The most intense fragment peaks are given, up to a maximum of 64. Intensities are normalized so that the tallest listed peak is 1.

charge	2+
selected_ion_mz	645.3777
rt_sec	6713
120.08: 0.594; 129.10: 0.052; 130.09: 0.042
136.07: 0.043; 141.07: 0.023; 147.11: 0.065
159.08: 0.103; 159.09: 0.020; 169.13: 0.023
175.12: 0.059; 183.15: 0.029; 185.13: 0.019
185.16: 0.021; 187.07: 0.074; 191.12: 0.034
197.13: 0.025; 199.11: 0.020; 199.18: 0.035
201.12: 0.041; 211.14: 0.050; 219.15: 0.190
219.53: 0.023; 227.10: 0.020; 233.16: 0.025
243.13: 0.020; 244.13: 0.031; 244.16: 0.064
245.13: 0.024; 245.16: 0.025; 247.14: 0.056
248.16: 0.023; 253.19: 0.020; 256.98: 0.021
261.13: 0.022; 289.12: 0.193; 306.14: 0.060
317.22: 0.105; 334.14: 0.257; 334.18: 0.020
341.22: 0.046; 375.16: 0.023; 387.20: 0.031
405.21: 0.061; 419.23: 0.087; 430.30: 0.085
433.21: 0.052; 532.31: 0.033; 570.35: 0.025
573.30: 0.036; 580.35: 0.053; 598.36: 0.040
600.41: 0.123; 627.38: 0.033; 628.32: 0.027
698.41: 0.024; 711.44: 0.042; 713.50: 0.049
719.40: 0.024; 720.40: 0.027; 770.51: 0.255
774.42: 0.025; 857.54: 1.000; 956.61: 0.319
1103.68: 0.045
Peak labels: 147.11 = y1; 317.22 = y3; 430.30 = y4; 600.41 = y6; 713.50 = y7; 770.51 = y8; 857.54 = y9; 956.61 = y10; 1103.68 = y11; 187.07 = b2; 334.14 = b3; 433.21 = b4; 129.10 = y1-H2O; 130.09 = y1-NH3; 159.08 = a2; 306.14 = a3; 405.21 = a4; 219.15 = internal FV-CO; 244.13 = internal VSG; 247.14 = internal FV; 334.18 = internal FVS; 341.22 = internal GLGL; 120.08 = imm. F
Leading candidate: N(deam)AFVSGLGLLGIK
Match confidence: very strong
Modifications: deamidation on N1
Calculated mass: 1288.7391 Da
Precursor mass error: +1.4 ppm
Explained intensity: 72%
Cleavages seen: 9 of 12
Order not fixed by the main ion series: N1-A2, G8-L9, G11-I12

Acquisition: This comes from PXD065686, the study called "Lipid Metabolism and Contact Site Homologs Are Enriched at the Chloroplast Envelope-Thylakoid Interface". Organism: Lathyrus oleraceus. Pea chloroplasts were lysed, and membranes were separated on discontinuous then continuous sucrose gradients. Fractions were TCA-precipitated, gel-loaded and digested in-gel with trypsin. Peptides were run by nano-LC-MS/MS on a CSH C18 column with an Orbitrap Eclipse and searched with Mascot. The sample: material: chloroplast membrane fraction; extract: sucrose gradient membrane fraction, in-gel tryptic digest. Proteolysis: trypsin. MS used: Orbitrap Eclipse.